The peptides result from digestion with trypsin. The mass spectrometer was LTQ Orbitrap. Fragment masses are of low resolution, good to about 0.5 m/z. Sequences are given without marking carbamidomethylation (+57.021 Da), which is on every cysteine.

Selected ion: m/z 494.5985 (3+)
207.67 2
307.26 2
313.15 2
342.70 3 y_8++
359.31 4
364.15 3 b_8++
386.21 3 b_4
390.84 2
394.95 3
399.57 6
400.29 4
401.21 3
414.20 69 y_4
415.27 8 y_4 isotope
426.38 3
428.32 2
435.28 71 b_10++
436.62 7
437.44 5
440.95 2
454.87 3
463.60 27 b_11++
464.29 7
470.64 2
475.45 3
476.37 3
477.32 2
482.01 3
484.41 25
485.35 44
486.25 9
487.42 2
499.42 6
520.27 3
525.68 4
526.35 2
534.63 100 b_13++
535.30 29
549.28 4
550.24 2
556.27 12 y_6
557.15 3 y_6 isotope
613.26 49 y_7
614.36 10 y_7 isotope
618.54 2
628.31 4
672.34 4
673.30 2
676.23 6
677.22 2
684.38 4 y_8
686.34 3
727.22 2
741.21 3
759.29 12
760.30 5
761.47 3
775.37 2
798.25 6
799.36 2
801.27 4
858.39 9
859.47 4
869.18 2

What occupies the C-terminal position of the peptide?
Residue: arginine (R).

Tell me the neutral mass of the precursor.
1480.774 Da, found by subtracting 1.00728 from the m/z and multiplying the difference by 3.

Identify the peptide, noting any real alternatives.
KDAAQAAAAAGAAPAAR, high, 99%

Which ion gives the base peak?
The peak at m/z 534.63 is the ion b_13++, which here means the first 13 residues (KDAAQAAAAAGAA), charge 2+.

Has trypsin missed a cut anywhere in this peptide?
1: after K1.

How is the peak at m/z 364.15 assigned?
That's b_8++ at m/z 364.15, in other words the first 8 residues (KDAAQAAA), charge 2+.

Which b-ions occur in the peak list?
b4, b8, b10, b11 and b13.